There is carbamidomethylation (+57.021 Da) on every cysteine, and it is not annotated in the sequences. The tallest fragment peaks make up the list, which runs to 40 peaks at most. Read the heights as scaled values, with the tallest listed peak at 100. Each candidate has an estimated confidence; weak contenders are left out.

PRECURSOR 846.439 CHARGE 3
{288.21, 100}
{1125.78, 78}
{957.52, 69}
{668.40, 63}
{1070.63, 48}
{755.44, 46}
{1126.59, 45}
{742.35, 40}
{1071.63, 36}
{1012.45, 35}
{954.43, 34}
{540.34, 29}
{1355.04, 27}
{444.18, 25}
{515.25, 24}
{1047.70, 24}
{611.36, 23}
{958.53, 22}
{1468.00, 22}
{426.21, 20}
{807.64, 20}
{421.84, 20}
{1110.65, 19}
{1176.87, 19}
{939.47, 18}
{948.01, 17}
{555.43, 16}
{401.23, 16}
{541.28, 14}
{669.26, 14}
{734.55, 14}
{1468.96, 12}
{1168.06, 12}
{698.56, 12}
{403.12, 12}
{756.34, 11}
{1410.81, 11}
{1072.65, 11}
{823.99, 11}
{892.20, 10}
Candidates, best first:
1) DASGLAQVVIRDEILDSSGAHDLR: 99%
Modifications: none; Formula: C106H177N33O39; Calculated monoisotopic mass: 2536.2881 Da; Matched intensity: 77%; Bond coverage: 15 of 23; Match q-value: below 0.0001; Source protein: Aspartate--tRNA(Asp/Asn) ligase (aspS, U1FEL5); Location: 41-64; Neutral mass: 2536.295 Da; Stretches of unproven order: D1-L5, V9-I10, D12-I14, L23-R24
Peak assignments:
288.21,y2
403.12,y3
540.34,y4
611.36,y5
668.40,y6
755.44,y7
421.84,y8^2+
957.52,y9
1070.63,y10
948.01,y17^2+
1012.45,y18^2+
1047.70,y19^2+
444.18,b5
515.25,b6
742.35,b8
954.43,b10
1110.65,b11
734.55,b14^2+
892.20,b17^2+
1125.78,b22^2+
939.47,y9-H2O
426.21,b5-H2O
669.26,y6 isotope
756.34,y7 isotope
958.53,y9 isotope
1071.63,y10 isotope

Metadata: The biological material was derived from Cutibacterium granulosum DSM 20700. The proteins were cleaved with trypsin. Measured on Orbitrap Fusion Lumos (CID). Fragments were measured at unit resolution, so match them within 0.5 m/z.